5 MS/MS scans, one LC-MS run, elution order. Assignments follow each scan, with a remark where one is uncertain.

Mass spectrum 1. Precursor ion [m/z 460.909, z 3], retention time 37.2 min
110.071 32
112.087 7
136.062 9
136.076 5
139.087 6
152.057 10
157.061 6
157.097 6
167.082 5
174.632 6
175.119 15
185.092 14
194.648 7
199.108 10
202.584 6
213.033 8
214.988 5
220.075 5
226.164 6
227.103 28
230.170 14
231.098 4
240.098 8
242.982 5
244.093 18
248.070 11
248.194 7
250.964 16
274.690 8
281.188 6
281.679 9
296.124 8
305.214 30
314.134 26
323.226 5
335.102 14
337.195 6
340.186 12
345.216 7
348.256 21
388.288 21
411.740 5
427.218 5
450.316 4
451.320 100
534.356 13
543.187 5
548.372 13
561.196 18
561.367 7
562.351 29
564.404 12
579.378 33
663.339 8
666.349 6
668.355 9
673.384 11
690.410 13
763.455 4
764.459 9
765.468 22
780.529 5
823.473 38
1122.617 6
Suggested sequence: SC(+57.02)SPELQQK(+304.21)
Est. probability: 0.99
Calculated monoisotopic mass: 1379.7040 Da; Backbone bonds with an ion: 5 of 8; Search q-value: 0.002
Ion assignments: [(220.075, "a2"), (226.164, "y1^2"), (248.070, "b2"), (281.679, "y2-NH3^2"), (296.124, "int SPE-H2O"), (305.214, "tag ion"), (314.134, "int SPE"), (335.102, "b3"), (340.186, "int PEL"), (427.218, "int SPEL"), (451.320, "y1"), (543.187, "b5-H2O"), (561.196, "b5"), (561.367, "y2-H2O"), (562.351, "y2-NH3"), (579.378, "y2"), (690.410, "y3-NH3")]

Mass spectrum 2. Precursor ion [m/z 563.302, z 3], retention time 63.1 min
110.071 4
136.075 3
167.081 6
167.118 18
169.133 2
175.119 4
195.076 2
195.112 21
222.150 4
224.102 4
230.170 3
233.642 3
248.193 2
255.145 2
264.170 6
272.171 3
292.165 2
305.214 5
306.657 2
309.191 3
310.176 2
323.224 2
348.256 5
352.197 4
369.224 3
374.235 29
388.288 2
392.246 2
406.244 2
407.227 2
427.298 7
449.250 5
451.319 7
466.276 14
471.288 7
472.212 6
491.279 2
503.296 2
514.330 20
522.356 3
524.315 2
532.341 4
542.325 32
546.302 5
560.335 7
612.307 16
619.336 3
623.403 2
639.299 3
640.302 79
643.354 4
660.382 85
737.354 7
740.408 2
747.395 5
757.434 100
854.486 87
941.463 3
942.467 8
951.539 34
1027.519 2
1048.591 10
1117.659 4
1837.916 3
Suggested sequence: (+304.21)-S(+79.97)PAPPPPPPPPPR
Est. probability: 0.99
Calculated monoisotopic mass: 1686.8819 Da; Backbone bonds with an ion: 10 of 12; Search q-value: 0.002; Termini: one end was not made by the enzyme
Ion assignments: [(167.118, "int PP-CO"), (175.119, "y1"), (195.112, "int PP"), (233.642, "y4^2"), (255.145, "y2-NH3"), (272.171, "y2"), (292.165, "int PPP"), (305.214, "tag ion"), (352.197, "y3-NH3"), (369.224, "y3"), (449.250, "y4-NH3"), (466.276, "y4"), (471.288, "b2-H3PO4"), (472.212, "b1"), (542.325, "b3-H3PO4"), (546.302, "y5-NH3"), (612.307, "a3"), (640.302, "b3"), (643.354, "y6-NH3"), (660.382, "y6"), (737.354, "b4"), (740.408, "y7-NH3"), (757.434, "y7"), (854.486, "y8"), (951.539, "y9"), (1048.591, "y10")]

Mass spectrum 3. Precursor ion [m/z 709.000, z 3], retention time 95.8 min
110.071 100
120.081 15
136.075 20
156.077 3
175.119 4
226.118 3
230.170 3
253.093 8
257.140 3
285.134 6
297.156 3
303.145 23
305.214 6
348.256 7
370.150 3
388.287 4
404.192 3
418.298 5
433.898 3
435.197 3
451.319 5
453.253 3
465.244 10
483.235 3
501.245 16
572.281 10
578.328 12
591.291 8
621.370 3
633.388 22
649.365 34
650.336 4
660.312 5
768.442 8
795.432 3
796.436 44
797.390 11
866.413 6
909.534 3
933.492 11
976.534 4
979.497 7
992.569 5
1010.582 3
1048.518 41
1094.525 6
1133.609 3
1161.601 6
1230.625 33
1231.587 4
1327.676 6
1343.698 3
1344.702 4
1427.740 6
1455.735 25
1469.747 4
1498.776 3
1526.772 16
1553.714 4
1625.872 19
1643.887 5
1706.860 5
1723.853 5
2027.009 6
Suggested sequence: (+304.21)-C(+57.02)LAFHDIS(+79.97)PQAPTHF
Est. probability: 0.99
Calculated monoisotopic mass: 2123.9825 Da; Backbone bonds with an ion: 12 of 14; Termini: one end was not made by the enzyme
Ion assignments: [(110.071, "imm H"), (120.081, "imm F"), (226.118, "int PQ"), (253.093, "int HD"), (285.134, "y2-H2O"), (297.156, "int PQA"), (303.145, "y2"), (305.214, "tag ion"), (404.192, "y3"), (465.244, "b1"), (483.235, "y4-H2O"), (501.245, "y4"), (572.281, "y5"), (578.328, "b2"), (621.370, "a3"), (649.365, "b3"), (768.442, "a4"), (796.436, "b4"), (797.390, "y7"), (866.413, "y8-H3PO4"), (933.492, "b5"), (979.497, "y9-H3PO4"), (1048.518, "b6"), (1094.525, "y10-H3PO4"), (1133.609, "a7"), (1161.601, "b7"), (1230.625, "b8-H3PO4"), (1231.587, "y11-H3PO4"), (1327.676, "b9-H3PO4"), (1455.735, "b10-H3PO4"), (1526.772, "b11-H3PO4"), (1553.714, "b10")]

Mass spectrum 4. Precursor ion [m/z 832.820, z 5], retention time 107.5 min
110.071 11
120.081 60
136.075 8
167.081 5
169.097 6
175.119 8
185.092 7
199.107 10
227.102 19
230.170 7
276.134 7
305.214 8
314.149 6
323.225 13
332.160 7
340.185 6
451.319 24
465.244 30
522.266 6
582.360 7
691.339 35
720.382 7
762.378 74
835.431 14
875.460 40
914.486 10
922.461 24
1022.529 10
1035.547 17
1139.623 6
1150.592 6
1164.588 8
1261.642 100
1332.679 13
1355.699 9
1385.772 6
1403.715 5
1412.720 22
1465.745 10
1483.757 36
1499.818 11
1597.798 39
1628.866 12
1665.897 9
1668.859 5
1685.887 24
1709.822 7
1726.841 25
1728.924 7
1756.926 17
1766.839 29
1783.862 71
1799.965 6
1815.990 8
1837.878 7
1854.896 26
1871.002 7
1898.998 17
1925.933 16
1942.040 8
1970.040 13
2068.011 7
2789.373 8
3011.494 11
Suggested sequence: no reliable match

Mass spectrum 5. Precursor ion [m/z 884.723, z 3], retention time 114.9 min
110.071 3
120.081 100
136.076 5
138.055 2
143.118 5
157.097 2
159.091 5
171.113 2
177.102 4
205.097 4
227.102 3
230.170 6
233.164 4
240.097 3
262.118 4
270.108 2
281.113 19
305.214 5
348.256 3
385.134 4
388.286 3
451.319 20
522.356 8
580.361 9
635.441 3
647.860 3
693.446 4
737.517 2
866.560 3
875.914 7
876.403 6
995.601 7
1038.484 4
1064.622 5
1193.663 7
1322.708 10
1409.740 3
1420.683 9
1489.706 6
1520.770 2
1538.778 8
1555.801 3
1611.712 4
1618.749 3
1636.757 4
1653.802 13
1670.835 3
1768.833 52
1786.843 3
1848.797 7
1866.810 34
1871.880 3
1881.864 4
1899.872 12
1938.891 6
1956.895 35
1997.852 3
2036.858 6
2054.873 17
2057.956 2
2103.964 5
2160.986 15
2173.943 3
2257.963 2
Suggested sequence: (+304.21)-K(+304.21)EES(+79.97)EESEDDMGFGLFD
Est. probability: 0.90
Calculated monoisotopic mass: 2651.1483 Da; Backbone bonds with an ion: 10 of 16
Ion assignments: [(120.081, "imm F"), (143.118, "int GL-CO"), (171.113, "int GL"), (177.102, "int GF-CO"), (205.097, "int GF"), (262.118, "int GFG"), (281.113, "y2"), (305.214, "tag ion"), (737.517, "b1"), (866.560, "b2"), (876.403, "b9^2"), (995.601, "b3"), (1064.622, "b4-H3PO4"), (1193.663, "b5-H3PO4"), (1322.708, "b6-H3PO4"), (1409.740, "b7-H3PO4"), (1420.683, "b6"), (1489.706, "b7-H2O"), (1538.778, "b8-H3PO4"), (1618.749, "b8-H2O"), (1636.757, "b8"), (1653.802, "b9-H3PO4"), (1768.833, "b10-H3PO4"), (1848.797, "b10-H2O"), (1866.810, "b10"), (1899.872, "b11-H3PO4"), (1956.895, "b12-H3PO4"), (1997.852, "b11"), (2036.858, "b12-H2O"), (2054.873, "b12"), (2103.964, "b13-H3PO4"), (2160.986, "b14-H3PO4")]

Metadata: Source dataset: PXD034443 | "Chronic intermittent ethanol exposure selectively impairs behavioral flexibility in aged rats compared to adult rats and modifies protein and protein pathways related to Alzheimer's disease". Source organism: Rattus norvegicus. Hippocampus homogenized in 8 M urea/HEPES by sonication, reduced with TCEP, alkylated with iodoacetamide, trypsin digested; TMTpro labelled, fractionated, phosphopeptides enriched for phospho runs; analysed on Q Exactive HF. Conditions of this sample: material: hippocampus; time: aged (70 weeks old at start); extract: phosphopeptide enrichment; tmt mix: ethanol gavage and water gavage rats; fraction: 4. enzyme=trypsin. Data acquired on Q Exactive HF.